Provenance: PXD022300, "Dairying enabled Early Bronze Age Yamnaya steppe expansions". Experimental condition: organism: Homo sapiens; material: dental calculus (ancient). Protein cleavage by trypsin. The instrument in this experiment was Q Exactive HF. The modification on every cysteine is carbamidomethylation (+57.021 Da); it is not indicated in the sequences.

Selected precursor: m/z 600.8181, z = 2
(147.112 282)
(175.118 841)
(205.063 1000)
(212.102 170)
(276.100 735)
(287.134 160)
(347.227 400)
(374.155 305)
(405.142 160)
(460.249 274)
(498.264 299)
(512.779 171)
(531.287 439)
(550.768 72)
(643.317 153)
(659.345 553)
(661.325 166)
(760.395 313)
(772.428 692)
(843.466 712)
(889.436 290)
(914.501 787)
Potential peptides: {"ASQAALQAGIDR": "99%"}
PTMs: none
Elemental formula: C49H85N17O18
Calculated mass: 1199.6258 Da
Fragment assignments: y1 175.118; y9 914.501; y8 843.466; y7 772.428; y6 659.345; y5 531.287; y4 460.249; y10-H2O 2+ 512.779; b3 287.134